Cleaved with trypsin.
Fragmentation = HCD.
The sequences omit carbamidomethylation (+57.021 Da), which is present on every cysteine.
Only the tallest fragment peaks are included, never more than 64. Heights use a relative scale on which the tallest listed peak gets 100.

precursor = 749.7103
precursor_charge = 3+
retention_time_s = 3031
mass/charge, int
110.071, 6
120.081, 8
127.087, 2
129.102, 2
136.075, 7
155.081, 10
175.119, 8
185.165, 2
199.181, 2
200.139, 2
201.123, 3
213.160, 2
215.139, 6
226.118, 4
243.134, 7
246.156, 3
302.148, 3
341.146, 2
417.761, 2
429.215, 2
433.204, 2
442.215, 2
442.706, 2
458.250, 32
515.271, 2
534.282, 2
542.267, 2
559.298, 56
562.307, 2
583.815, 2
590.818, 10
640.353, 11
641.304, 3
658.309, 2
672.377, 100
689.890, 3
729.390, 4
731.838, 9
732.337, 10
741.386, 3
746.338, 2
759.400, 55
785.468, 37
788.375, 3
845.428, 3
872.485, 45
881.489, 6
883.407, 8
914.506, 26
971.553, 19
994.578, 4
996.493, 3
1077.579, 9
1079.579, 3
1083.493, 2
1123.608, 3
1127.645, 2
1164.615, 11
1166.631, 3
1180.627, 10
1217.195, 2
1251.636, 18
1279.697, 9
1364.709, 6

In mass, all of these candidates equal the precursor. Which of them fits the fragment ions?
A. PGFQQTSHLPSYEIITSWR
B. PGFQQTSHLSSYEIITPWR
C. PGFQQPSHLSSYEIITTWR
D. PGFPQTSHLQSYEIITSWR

Selected: B, PGFQQTSHLSSYEIITPWR.

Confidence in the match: almost certain, 99%
Annotated peaks: y5 (672.377), y4 (559.298), y6 (785.468), y3 (458.250), y7 (914.506), y10 (1251.636), y9 (1164.615), b13^2+ isotope (732.337), b2 (155.081), y8 (1077.579), b13^2+ (731.838), b8 (883.407), Imm-F (120.081), y1 (175.119), Imm-Y (136.075), internal EI (243.134), Imm-H (110.071), internal IT (215.139), y11 (1364.709), b14^2+ (788.375), b3 (302.148), b6-H2O (641.304), y14^2+ (845.428), internal LS (201.123), b9 (996.493), b8-H2O^2+ (433.204), b10^2+ (542.267), b12-H2O^2+ (658.309), b7 (746.338), a2 (127.087), b8^2+ (442.215)